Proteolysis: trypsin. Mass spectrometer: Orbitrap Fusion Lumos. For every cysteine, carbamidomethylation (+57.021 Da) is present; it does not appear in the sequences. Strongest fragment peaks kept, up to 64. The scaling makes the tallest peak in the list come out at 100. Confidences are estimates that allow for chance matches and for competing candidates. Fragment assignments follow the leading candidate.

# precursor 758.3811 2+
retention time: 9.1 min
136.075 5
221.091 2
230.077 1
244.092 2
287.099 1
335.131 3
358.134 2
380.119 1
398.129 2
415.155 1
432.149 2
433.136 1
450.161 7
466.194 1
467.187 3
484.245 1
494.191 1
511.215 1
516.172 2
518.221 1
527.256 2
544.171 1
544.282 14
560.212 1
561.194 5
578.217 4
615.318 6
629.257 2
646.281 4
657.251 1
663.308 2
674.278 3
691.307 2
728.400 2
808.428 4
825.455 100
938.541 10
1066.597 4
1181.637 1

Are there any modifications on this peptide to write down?
No, none.

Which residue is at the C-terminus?
Arginine, R.

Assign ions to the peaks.
ion	m/z
y5	544.282
y6 +A	615.318
y7 +L	728.400
y8 +P	825.455
y9 +I	938.541
y10 +Q	1066.597
y11 +D	1181.637
b2 +YG	221.091
b3 +N	335.131
b4 +D	450.161
b5 +Q	578.217
b6 +I	691.307
y5-NH3	527.256
y8-NH3	808.428
b4-H2O	432.149
b4-NH3	433.136
b5-H2O	560.212
b5-NH3	561.194
b6-NH3	674.278
a6	663.308
internal ND	230.077
internal DQ	244.092
internal GND	287.099
internal NDQ	358.134
internal GNDQ	415.155
Imm-Y	136.075

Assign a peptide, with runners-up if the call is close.
YGNDQIPLAPNTGR (very high, 99%)

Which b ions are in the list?
b2, b3, b4, b5 and b6.

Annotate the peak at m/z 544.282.
The annotation at m/z 544.282 is y5, which stands for the last 5 residues (PNTGR), charge 1+.

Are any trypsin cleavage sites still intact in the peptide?
No, none.

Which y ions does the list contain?
y5, y6, y7, y8, y9, y10 and y11.